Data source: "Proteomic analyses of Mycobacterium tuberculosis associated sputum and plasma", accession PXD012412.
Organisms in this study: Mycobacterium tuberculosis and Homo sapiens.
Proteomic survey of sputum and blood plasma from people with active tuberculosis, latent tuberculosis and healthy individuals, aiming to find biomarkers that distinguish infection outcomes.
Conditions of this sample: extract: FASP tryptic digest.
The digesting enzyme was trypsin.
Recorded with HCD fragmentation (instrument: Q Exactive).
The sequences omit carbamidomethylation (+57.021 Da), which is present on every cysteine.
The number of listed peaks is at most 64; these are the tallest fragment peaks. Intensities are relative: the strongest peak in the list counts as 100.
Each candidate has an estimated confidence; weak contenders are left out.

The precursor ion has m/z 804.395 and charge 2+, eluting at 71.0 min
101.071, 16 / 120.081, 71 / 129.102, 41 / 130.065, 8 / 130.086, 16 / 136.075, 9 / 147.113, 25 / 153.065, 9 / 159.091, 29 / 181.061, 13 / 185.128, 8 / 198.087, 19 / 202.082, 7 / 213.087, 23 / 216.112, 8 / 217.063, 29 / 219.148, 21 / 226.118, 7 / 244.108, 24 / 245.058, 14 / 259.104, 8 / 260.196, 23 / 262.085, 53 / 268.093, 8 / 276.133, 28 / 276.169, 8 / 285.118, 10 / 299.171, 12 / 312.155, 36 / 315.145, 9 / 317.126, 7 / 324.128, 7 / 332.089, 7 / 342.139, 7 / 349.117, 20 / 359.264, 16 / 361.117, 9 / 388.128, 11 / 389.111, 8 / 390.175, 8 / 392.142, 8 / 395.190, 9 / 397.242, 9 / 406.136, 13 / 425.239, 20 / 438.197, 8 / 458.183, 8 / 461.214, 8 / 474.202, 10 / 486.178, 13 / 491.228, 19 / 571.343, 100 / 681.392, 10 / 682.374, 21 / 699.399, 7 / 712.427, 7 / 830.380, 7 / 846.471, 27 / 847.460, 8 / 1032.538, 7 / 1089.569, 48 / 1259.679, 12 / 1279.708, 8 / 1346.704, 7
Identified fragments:
| m/z | ion |
|---|---|
| 101.071 | imm. Q |
| 120.081 | imm. F |
| 129.102 | y1-H2O |
| 130.086 | y1-NH3 |
| 147.113 | y1 |
| 159.091 | imm. W |
| 198.087 | b2-CH4SO |
| 202.082 | int(NS) |
| 213.087 | int(PD) |
| 216.112 | int(GW-CO) |
| 226.118 | int(QP) |
| 244.108 | int(GW) |
| 245.058 | b2-NH3 |
| 259.104 | int(NSG) |
| 260.196 | y2 |
| 262.085 | b2 |
| 276.133 | int(FQ) |
| 285.118 | b3-CH4SO |
| 312.155 | int(PDV) |
| 332.089 | b3-NH3 |
| 342.139 | b4-CH4SO |
| 349.117 | b3 |
| 359.264 | y3 |
| 388.128 | b4-H2O |
| 389.111 | b4-NH3 |
| 406.136 | b4 |
| 425.239 | int(PDVL) |
| 571.343 | y5 |
| 681.392 | y6-H2O |
| 682.374 | y6-NH3 |
| 699.399 | y6 |
| 846.471 | y7 |
| 1032.538 | y8 |
| 1089.569 | y9 |
| 1259.679 | y11 |
| 1346.704 | y12 |
Possible identities: {"M[+15.9949]NSGIGWFQPDVLK": "99%"}
Matched intensity: 74% | Cleavages seen: 11 of 13 | Taxon: Homo sapiens | Measured neutral mass: 1606.775 Da | Termini: one end was not made by the enzyme | Stretches of unproven order: M1-N2, P10-D11